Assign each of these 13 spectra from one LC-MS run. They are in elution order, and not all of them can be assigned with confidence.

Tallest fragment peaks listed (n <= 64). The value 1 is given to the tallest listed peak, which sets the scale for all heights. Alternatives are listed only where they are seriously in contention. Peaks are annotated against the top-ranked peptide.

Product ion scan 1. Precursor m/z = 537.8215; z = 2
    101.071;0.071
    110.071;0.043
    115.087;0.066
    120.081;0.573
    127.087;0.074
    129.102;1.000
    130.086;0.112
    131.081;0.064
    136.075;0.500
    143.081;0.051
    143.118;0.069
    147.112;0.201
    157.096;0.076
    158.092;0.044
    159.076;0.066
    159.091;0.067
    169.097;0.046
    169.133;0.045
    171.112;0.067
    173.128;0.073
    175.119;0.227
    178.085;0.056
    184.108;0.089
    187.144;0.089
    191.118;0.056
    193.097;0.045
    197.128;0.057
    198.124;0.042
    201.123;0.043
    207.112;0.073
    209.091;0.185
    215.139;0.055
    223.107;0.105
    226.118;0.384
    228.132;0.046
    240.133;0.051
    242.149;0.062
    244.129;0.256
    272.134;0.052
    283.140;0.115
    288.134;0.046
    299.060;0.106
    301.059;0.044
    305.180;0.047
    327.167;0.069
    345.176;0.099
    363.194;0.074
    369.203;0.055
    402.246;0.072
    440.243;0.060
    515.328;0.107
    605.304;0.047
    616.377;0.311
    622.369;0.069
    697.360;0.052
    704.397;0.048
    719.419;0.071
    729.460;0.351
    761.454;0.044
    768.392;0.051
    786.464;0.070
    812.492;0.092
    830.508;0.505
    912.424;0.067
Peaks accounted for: 158.092 is y1-17 | 175.119 is y1 | 226.118 is b2-18 | 244.129 is b2 | 272.134 is y2-17 | 327.167 is b3-18 | 345.176 is b3 | 402.246 is y3 | 515.328 is y4 | 616.377 is y5 | 729.460 is y6 | 812.492 is y7-18 | 830.508 is y7
Likeliest peptide: DKTLTLINR as its M+1 isotope - 0.99
Molecular formula: C46H84N14O15; Bonds covered: 6 of 8

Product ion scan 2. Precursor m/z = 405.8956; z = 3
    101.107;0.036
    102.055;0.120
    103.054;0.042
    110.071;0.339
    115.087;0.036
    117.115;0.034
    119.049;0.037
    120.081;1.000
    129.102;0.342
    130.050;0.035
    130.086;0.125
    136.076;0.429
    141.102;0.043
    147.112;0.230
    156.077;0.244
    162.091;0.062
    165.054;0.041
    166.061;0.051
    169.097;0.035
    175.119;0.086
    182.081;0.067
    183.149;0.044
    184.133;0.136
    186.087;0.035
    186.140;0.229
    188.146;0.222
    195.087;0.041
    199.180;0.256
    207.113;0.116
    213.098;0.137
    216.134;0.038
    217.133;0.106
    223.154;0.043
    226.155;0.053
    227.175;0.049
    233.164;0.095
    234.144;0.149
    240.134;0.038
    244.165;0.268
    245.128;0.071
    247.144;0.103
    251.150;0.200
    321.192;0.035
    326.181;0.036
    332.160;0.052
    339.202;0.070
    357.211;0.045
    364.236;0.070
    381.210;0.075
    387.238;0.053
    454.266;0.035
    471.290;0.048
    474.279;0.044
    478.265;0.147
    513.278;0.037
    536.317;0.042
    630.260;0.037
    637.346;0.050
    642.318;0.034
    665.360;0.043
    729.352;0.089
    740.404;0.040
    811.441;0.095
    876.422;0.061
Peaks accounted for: 101.107 is immonium K | 102.055 is immonium E | 110.071 is immonium H | 120.081 is immonium F | 129.102 is y1-18 | 130.086 is y1-17 | 147.112 is y1 | 216.134 is y2-18 | 223.154 is a2 | 234.144 is y2 | 251.150 is b2 | 332.160 is int(PFS) | 364.236 is b3 | 381.210 is y3 | 478.265 is y4 | 536.317 is b5 | 665.360 is b6
Likeliest peptide: IHITAEAPFSK as its M+2 isotope - 0.90
Molecular formula: C56H88N14O16; Bonds covered: 8 of 10; From protein: Large ribosomal subunit protein eL22 (PCOR1329_LOCUS64142, A0ABN9W594)

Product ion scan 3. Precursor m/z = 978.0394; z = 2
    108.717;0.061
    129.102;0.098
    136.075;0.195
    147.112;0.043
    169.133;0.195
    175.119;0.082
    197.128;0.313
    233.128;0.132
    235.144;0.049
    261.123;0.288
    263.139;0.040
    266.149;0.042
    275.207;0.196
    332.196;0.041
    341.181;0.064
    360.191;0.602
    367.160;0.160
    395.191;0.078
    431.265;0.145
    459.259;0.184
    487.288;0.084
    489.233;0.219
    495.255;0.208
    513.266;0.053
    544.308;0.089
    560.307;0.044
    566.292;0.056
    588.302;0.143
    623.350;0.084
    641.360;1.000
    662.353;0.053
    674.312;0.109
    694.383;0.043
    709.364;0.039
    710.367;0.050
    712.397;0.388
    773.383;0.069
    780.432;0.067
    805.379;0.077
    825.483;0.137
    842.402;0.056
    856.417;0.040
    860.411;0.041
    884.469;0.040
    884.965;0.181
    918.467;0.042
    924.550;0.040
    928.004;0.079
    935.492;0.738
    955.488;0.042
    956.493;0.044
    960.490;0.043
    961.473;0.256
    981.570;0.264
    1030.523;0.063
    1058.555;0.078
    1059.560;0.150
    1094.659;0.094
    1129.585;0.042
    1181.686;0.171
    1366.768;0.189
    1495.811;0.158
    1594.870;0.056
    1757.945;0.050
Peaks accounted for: 129.102 is y1-18 | 136.075 is immonium Y | 147.112 is y1 | 169.133 is a2 | 197.128 is b2 | 233.128 is int(PY-28) | 235.144 is int(YV-28) | 261.123 is int(PY) | 263.139 is int(YV) | 275.207 is y2 | 332.196 is a3 | 341.181 is int(PDK) | 360.191 is b3 | 367.160 is int(PGPD) | 431.265 is a4 | 459.259 is b4 | 487.288 is y4 | 489.233 is int(PYVE) | 495.255 is int(PGPDK) | 544.308 is y5 | 560.307 is a5 | 588.302 is b5 | 623.350 is y6-18 | 641.360 is y6 | 674.312 is int(PYVEGQ) | 694.383 is y7-18 | 712.397 is y7 | 773.383 is b7 | 825.483 is y8 | 842.402 is b8-18 | 860.411 is b8 | 924.550 is y9 | 928.004 is y18^2+ | 955.488 is b9-18 | 956.493 is b9-18 iso1 | 981.570 is y10 | 1030.523 is b10 | 1094.659 is y11 | 1129.585 is b11 | 1181.686 is y12 | 1366.768 is y14 | 1495.811 is y15 | 1594.870 is y16 | 1757.945 is y17
Likeliest peptide: VPYVEGQSIGVIAPGPDKK as its M+1 isotope - 0.99
Molecular formula: C89H144N22O27; Bonds covered: 16 of 18

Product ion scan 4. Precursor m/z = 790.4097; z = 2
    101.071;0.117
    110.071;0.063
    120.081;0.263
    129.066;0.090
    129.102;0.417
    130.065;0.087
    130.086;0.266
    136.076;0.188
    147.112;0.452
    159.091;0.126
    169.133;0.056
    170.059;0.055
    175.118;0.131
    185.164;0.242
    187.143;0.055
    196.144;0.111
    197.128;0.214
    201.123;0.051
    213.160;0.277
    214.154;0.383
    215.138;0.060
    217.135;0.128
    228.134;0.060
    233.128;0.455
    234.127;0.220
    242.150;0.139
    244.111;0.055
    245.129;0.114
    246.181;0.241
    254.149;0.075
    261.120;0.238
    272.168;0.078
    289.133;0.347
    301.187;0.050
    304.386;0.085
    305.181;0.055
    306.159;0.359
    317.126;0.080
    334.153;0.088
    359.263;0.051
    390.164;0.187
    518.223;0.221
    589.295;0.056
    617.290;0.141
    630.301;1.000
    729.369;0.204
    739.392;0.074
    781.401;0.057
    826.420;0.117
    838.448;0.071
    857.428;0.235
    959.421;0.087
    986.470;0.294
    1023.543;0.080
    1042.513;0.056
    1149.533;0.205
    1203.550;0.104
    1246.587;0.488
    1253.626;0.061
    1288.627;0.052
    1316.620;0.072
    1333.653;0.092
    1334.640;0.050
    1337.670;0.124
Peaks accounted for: 101.071 is a1 | 120.081 is immonium F | 129.102 is y1-18 | 130.086 is y1-17 | 147.112 is y1 | 214.154 is a2 | 242.150 is b2 | 246.181 is y2 | 359.263 is y3 | 781.401 is prec-18^2+ | 959.421 is b8-18 | 1203.550 is b10-18 | 1316.620 is b11-18 | 1334.640 is b11
Likeliest peptide: QIN(+0.98)SDDRFPFLVK - 0.35 or Q(+0.98)INSDDRFPFLVK - 0.10 or QINSDDRFPFLVK as its M+1 isotope - 0.05 or none of these - 0.50

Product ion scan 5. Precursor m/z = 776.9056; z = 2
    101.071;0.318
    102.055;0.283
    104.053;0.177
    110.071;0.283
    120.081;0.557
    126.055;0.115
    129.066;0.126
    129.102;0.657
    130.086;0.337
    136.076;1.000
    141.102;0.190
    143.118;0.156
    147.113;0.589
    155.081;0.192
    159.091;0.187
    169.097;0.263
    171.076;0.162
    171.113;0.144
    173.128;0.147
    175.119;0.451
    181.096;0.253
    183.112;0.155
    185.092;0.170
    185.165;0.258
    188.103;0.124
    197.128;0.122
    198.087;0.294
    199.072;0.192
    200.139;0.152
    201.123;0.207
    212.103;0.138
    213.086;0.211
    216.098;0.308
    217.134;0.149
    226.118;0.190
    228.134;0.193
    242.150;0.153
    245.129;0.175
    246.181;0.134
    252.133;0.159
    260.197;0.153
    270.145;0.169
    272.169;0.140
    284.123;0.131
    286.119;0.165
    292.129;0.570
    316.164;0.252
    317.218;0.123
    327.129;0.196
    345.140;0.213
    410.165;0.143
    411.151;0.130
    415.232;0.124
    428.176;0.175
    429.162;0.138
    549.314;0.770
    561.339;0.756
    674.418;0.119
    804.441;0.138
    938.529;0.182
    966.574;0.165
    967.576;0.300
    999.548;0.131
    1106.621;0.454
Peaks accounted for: 101.071 is a1 | 102.055 is immonium E | 120.081 is immonium F | 129.102 is y1-18 | 130.086 is y1-17 | 136.076 is immonium Y | 147.113 is y1 | 188.103 is a2 | 198.087 is b2-18 | 199.072 is b2-17 | 216.098 is b2 | 246.181 is y2 | 252.133 is int(TPA-18) | 270.145 is int(TPA) | 316.164 is int(PFA) | 317.218 is y3 | 327.129 is b3-18 | 345.140 is b3 | 415.232 is int(PFAV) | 428.176 is b4-18 | 429.162 is b4-17 | 561.339 is y5 | 674.418 is y6 | 938.529 is y8 | 1106.621 is y10
Likeliest peptide: QSETPATYLPFAVK as its M+1 isotope - 0.99
Molecular formula: C72H110N16O22; Bonds covered: 9 of 13

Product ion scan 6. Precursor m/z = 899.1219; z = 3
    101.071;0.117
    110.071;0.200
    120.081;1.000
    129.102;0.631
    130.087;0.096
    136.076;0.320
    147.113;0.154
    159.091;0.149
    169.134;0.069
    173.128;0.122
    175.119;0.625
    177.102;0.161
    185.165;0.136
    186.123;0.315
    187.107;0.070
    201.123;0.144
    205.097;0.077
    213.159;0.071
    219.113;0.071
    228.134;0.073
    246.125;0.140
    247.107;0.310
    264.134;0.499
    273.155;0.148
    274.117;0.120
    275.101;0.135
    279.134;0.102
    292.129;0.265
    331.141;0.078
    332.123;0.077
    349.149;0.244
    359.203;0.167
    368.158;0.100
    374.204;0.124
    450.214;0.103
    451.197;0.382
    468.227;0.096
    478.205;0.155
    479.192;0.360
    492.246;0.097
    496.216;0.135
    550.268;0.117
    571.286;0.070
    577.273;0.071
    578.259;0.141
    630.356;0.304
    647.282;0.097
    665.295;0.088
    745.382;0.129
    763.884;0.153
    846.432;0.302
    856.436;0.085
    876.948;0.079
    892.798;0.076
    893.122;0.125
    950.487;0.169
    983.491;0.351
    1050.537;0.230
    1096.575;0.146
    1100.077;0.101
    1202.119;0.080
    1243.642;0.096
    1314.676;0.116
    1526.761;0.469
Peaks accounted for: 101.071 is a1 | 110.071 is immonium H | 120.081 is immonium F | 136.076 is immonium Y | 173.128 is int(SI-28) | 175.119 is y1 | 177.102 is int(GF-28) | 186.123 is int(GK) | 187.107 is int(VS) | 201.123 is int(SI) | 205.097 is int(GF) | 219.113 is int(AF) | 228.134 is int(NI) | 264.134 is a2 | 273.155 is int(SGK) | 274.117 is b2-18 | 275.101 is b2-17 | 292.129 is b2 | 331.141 is b3-18 | 332.123 is b3-17 | 349.149 is b3 | 368.158 is int(YGF) | 374.204 is int(TSGK) | 468.227 is a4 | 478.205 is b4-18 | 479.192 is b4-17 | 492.246 is y8^2+ | 496.216 is b4 | 577.273 is b5-18 | 578.259 is b5-17 | 630.356 is y5 | 665.295 is b6-17 | 745.382 is y6 | 763.884 is y13^2+ | 846.432 is y7 | 856.436 is b16^2+ | 893.122 is prec-17^3+ | 950.487 is y17^2+ | 983.491 is b9 | 1050.537 is y19^2+ | 1096.575 is y9 | 1100.077 is y20^2+ | 1202.119 is y22^2+ | 1243.642 is y10 | 1314.676 is y11 | 1526.761 is y13
Likeliest peptide: QYGFVSITSGKPDAFLHTDNILDR as its M+1 isotope - 0.99
Molecular formula: C121H184N32O38; Bonds covered: 15 of 23; From protein: CSD domain-containing protein (PCOR1329_LOCUS16692, A0ABN9R257)

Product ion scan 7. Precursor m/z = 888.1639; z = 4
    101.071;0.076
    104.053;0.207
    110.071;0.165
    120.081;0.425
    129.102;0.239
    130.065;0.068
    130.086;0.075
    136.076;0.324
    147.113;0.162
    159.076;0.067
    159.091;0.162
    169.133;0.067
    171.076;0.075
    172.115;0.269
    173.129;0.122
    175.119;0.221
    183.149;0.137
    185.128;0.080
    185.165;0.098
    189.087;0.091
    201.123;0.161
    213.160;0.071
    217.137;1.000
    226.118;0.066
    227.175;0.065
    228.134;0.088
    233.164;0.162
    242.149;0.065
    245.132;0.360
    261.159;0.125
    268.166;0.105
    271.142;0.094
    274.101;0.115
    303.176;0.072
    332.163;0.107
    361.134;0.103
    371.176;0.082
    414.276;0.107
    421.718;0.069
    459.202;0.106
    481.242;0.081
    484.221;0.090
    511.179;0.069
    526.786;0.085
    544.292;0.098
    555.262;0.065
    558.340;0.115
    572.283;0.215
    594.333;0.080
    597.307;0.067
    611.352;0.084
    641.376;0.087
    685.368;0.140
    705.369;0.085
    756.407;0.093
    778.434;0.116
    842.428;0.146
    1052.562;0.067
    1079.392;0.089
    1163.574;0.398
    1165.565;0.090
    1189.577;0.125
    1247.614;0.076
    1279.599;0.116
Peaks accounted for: 104.053 is immonium M | 110.071 is immonium H | 120.081 is immonium F | 175.119 is y1 | 217.137 is a2 | 242.149 is int(LAG) | 245.132 is b2 | 274.101 is int(TGD) | 303.176 is y3 | 332.163 is b3 | 361.134 is int(STGD) | 421.718 is y8^2+ | 526.786 is y10^2+ | 558.340 is y6 | 641.376 is y7-64 | 705.369 is y7 | 778.434 is y8-64 | 842.428 is y8 | 1052.562 is y10 | 1279.599 is y23^2+
Likeliest peptide: MLSTGDADSIFN(+0.98)GDLNMHFTDVNPLHM(+15.99)AALAGR as its M+1 isotope - 0.65 or MLSTGDADSIFNGDLN(+0.98)MHFTDVNPLHM(+15.99)AALAGR as its M+1 isotope - 0.15 or MLSTGDADSIFNGDLNMHFTDVN(+0.98)PLHM(+15.99)AALAGR as its M+1 isotope - 0.10
From protein: Uncharacterized protein (PCOR1329_LOCUS12126, A0ABN9QI21)

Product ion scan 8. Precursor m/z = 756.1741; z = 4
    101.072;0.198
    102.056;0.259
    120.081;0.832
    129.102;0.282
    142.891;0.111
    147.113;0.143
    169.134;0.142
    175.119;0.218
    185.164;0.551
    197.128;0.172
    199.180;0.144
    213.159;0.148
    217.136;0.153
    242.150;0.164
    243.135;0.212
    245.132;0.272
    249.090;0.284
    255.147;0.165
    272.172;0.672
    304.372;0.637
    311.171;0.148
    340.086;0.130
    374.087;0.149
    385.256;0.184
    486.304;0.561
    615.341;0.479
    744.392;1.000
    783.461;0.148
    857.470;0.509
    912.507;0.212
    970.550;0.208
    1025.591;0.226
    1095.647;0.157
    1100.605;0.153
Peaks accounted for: 101.072 is immonium Q | 102.056 is immonium E | 120.081 is immonium F | 169.134 is int(PV-28) | 175.119 is y1 | 197.128 is int(PV) | 242.150 is int(QI) | 243.135 is int(LE) | 255.147 is y2-17 | 272.172 is y2 | 311.171 is b3-17 | 385.256 is y3 | 486.304 is y4 | 615.341 is y5 | 744.392 is y6 | 857.470 is y7 | 970.550 is y8 | 1095.647 is b10
Likeliest peptide: KAQIALDNKLPVNFQQLELIEETLPR as its M+1 isotope - 0.70 or KAQIALDNKLPVN(+0.98)FQQLELIEETLPR - 0.10 or none of these - 0.20
The 1 Da shift has two readings: isotope or deamidation.

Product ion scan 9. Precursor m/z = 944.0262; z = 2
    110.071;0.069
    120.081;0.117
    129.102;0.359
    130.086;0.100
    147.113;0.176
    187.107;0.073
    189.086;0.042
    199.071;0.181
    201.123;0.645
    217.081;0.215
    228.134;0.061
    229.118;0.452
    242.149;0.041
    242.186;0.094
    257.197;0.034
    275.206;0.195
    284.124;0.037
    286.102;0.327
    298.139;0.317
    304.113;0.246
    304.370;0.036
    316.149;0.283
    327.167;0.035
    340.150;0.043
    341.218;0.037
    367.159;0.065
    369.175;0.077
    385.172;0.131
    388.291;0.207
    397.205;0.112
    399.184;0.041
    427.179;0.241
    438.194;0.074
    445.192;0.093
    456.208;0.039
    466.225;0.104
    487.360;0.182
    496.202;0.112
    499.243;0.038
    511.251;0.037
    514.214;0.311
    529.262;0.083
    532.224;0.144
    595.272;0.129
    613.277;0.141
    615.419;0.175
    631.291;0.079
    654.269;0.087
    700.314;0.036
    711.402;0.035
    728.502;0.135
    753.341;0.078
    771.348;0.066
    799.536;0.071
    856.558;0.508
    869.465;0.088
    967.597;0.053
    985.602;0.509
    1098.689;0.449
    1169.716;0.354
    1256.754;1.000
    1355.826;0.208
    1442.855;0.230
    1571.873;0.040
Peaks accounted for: 129.102 is y1-18 | 130.086 is y1-17 | 147.113 is y1 | 187.107 is int(SV) | 189.086 is int(SE-28) | 199.071 is int(SE-18) | 201.123 is a2 | 217.081 is int(SE) | 229.118 is b2 | 242.186 is y2-18 | 286.102 is int(SES-18) | 298.139 is b3-18 | 304.113 is int(SES) | 316.149 is b3 | 427.179 is b4-18 | 445.192 is b4 | 514.214 is b5-18 | 532.224 is b5 | 613.277 is b6-18 | 631.291 is b6 | 700.314 is b7-18 | 771.348 is b8-18 | 856.558 is y7 | 967.597 is y8-18 | 985.602 is y8 | 1098.689 is y9 | 1169.716 is y10 | 1256.754 is y11 | 1355.826 is y12 | 1442.855 is y13
Likeliest peptide: DLSESVSALER(+14.02)AIE(+14.02)VLK - 0.70 or DLSESVSALE(+14.02)RAIE(+14.02)VLK - 0.10 or DLSESVSALE(+14.02)R(+14.02)AIEVLK - 0.05 or none of these - 0.15
The fragments leave the site open.
From protein: Uncharacterized protein (PCOR1329_LOCUS3813, A0ABN9PL17)

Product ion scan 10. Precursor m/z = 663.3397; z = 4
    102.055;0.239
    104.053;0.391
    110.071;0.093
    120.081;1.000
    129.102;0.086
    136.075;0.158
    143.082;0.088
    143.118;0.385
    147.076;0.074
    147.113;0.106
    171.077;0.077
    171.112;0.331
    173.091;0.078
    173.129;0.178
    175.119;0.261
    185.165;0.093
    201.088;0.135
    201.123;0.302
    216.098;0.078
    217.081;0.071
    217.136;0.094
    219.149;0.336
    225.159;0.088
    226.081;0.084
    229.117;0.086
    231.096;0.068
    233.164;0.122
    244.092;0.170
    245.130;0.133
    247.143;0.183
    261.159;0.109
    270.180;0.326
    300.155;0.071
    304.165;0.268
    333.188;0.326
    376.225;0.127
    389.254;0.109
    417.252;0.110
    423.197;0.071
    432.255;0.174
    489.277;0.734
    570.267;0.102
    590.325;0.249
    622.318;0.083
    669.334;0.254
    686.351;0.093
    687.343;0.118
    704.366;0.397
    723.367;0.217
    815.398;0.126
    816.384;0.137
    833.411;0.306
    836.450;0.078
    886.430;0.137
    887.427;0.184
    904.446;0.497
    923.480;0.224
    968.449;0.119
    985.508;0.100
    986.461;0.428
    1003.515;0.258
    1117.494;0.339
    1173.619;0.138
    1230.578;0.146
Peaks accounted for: 102.055 is immonium E | 104.053 is immonium M | 110.071 is immonium H | 120.081 is immonium F | 143.118 is a2 | 171.112 is b2 | 173.091 is int(AE-28) | 175.119 is y1 | 201.088 is int(AE) | 216.098 is int(NT) | 217.136 is int(ML-28) | 219.149 is int(FV-28) | 226.081 is int(EN-18) | 231.096 is int(TE) | 233.164 is int(LF-28) | 244.092 is int(EN) | 245.130 is int(ML) | 247.143 is int(FV) | 261.159 is int(LF) | 270.180 is int(VGI) | 300.155 is int(VAE) | 304.165 is int(FVG) | 333.188 is y3 | 417.252 is int(LFVG) | 423.197 is b4 | 432.255 is y4 | 489.277 is y5 | 570.267 is b5 | 590.325 is y6 | 669.334 is b6 | 686.351 is y7-18 | 687.343 is y7-17 | 704.366 is y7 | 815.398 is y8-18 | 816.384 is y8-17 | 833.411 is y8 | 886.430 is y9-18 | 887.427 is y9-17 | 904.446 is y9 | 968.449 is b9-18 | 985.508 is y10-18 | 986.461 is b9 | 1003.515 is y10 | 1117.494 is b10 | 1173.619 is y12 | 1230.578 is b11
Likeliest peptide: LGHDFVSTEMLFVGIVAENTGVSAR as its M+1 isotope - 0.99
Molecular formula: C117H185N31O37S; Bonds covered: 17 of 24; From protein: Clp R domain-containing protein (PCOR1329_LOCUS69694, A0ABN9WV57)

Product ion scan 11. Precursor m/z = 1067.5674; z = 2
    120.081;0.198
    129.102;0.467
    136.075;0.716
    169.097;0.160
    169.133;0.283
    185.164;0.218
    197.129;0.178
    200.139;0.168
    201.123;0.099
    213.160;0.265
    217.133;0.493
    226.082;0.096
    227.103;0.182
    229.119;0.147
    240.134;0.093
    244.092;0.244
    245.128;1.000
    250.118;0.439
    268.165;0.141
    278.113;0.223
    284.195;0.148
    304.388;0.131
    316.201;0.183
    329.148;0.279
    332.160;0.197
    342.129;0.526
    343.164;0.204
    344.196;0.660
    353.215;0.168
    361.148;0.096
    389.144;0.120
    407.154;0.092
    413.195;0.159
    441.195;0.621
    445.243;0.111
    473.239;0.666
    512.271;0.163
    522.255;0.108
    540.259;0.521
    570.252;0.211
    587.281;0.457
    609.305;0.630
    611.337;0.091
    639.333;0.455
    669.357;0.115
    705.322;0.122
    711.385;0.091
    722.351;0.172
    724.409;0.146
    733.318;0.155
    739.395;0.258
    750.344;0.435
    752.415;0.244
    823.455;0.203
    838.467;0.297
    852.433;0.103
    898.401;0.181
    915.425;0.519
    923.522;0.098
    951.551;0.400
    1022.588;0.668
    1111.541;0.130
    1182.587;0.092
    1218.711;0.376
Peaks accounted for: 120.081 is immonium F | 136.075 is immonium Y | 200.139 is b2 | 268.165 is int(APV) | 284.195 is int(VLA) | 329.148 is y2 | 342.129 is int(PED) | 344.196 is int(VPF) | 389.144 is int(ENY-18) | 407.154 is int(ENY) | 441.195 is int(PEDV) | 473.239 is int(PFVE) | 587.281 is int(PFVEN) | 639.333 is int(PEDVVV) | 669.357 is int(PVPFVE) | 739.395 is b7 | 750.344 is int(PFVENY) | 838.467 is b8 | 898.401 is y7-17 | 915.425 is y7 | 951.551 is b9 | 1022.588 is b10 | 1111.541 is y9 | 1182.587 is y10 | 1218.711 is b12
Likeliest peptide: AKPEDVVVLAPVPFVENYF as its M+1 isotope - 0.90
Molecular formula: C103H153N21O28; Bonds covered: 7 of 18

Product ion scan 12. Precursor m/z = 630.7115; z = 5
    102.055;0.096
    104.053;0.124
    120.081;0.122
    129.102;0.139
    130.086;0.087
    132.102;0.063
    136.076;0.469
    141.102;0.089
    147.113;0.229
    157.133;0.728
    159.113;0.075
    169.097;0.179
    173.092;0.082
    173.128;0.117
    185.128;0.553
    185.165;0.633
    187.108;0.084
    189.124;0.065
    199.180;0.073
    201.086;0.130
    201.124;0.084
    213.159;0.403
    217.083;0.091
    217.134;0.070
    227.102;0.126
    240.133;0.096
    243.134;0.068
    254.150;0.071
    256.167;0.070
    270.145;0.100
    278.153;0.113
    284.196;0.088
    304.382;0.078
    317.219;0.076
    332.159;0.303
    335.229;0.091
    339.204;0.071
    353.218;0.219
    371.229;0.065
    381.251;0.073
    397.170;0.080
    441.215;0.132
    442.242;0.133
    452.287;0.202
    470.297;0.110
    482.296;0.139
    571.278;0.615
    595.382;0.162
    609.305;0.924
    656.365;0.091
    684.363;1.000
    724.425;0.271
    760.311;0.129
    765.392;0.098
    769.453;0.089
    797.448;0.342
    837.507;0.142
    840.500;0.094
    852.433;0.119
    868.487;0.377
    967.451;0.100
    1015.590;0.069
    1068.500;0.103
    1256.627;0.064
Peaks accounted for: 102.055 is immonium E | 104.053 is immonium M | 129.102 is y1-18 | 130.086 is y1-17 | 136.076 is immonium Y | 147.113 is y1 | 185.165 is a2 | 213.159 is b2 | 254.150 is int(GVP) | 278.153 is y2 | 284.196 is b3 | 332.159 is int(PAY) | 353.218 is b4-18 | 371.229 is b4 | 441.215 is y3 | 452.287 is b5-18 | 470.297 is b5 | 609.305 is y5 | 765.392 is y7 | 852.433 is y8 | 967.451 is y9 | 1068.500 is y10
Likeliest peptide: VIASVPESTVMDVYNSVSSITDSGVPAYMK as its M+3 isotope - 0.70 or VIASVPESTVMDVYN(+0.98)SVSSITDSGVPAYMK as its M+2 isotope - 0.20
The 1 Da shift has two readings: isotope or deamidation.
From protein: Peridinin-chlorophyll a-binding protein (PCP, A0A2U8YM09)

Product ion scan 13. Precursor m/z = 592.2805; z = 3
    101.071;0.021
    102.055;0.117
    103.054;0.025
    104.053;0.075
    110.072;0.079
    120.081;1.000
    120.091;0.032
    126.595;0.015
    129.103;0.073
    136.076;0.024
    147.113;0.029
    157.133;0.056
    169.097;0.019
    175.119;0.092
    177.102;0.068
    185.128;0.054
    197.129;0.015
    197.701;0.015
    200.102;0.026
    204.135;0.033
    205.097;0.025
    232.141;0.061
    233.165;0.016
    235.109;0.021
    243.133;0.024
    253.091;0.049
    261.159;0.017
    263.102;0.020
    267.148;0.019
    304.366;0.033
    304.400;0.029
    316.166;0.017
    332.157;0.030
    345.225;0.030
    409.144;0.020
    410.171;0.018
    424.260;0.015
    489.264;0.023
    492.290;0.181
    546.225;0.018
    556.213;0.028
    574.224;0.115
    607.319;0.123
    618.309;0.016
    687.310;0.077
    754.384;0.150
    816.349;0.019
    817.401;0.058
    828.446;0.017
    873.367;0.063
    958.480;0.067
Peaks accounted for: 102.055 is immonium E | 110.072 is immonium H | 120.081 is immonium F | 175.119 is y1 | 177.102 is int(GF-28) | 205.097 is int(GF) | 232.141 is y2 | 233.165 is int(FL-28) | 235.109 is int(SF) | 243.133 is int(LE) | 253.091 is b2 | 261.159 is int(FL) | 263.102 is int(FD) | 345.225 is y3 | 409.144 is b4-18 | 410.171 is int(FFD) | 492.290 is y4 | 556.213 is b5-18 | 574.224 is b5 | 607.319 is y5 | 687.310 is b6 | 754.384 is y6 | 816.349 is b7 | 873.367 is b8 | 958.480 is y8
Likeliest peptide: HDSSFLEGFFDFIGR as its M+1 isotope - 0.99
Molecular formula: C83H112N20O24; Bonds covered: 11 of 14; From protein: Uncharacterized protein (PCOR1329_LOCUS49766, A0ABN9UP00)

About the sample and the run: Species sampled: Prorocentrum donghaiense. Sample details: material: cells (field phytoplankton); setting: coastal sea, dinoflagellate bloom area; extract: tryptic peptides, high-pH reversed-phase fraction. Enzyme used for proteolysis: trypsin. Instrument and fragmentation method: Q Exactive HF, HCD.